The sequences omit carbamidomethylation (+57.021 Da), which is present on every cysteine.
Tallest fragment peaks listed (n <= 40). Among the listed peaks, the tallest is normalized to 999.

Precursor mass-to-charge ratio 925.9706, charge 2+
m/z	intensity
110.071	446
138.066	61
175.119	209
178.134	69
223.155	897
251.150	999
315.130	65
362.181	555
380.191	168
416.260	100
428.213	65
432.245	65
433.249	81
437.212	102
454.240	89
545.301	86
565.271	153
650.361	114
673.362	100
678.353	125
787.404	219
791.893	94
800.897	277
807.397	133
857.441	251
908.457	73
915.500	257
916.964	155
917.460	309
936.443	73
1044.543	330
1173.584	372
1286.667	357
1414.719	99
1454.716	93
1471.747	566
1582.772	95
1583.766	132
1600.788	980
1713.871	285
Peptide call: HLEGQLEEKNQELQR
Assignment confidence: 99%
Mods: none; Precursor mass error: -0.9 ppm; Matched intensity: 95%; Cleavages seen: 13 of 14; Protein match: Liprin-alpha-2 (PPFIA2, O75334); Precursor neutral mass: 1849.927 Da
Ion assignments:
110.071	446	imm H
138.066	61	unknown
175.119	209	y1
178.134	69	unknown
223.155	897	a2
251.150	999	b2
315.130	65	int EGQ
362.181	555	b3-H2O
380.191	168	b3
416.260	100	y3
428.213	65	int LEGQ
432.245	65	unknown
433.249	81	unknown
437.212	102	b4
454.240	89	unknown
545.301	86	y4
565.271	153	b5
650.361	114	a6
673.362	100	y5
678.353	125	b6
787.404	219	y6
791.893	94	y13-H2O^2
800.897	277	y13^2
807.397	133	b7
857.441	251	y14^2
908.457	73	unknown
915.500	257	y7
916.964	155	precursor-H2O^2
917.460	309	precursor-NH3^2
936.443	73	b8
1044.543	330	y8
1173.584	372	y9
1286.667	357	y10
1414.719	99	y11
1454.716	93	y12-NH3
1471.747	566	y12
1582.772	95	y13-H2O
1583.766	132	y13-NH3
1600.788	980	y13
1713.871	285	y14

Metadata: The analysed material came from Homo sapiens. Experimental condition: clinical group: histologically normal; time: adult; material: frontal cortex; extract: basic reversed-phase peptide fractionation; method: basic reversed-phase fractionation, LTQ Orbitrap Elite; fraction: 07. Enzyme used for proteolysis: trypsin. These are HCD spectra.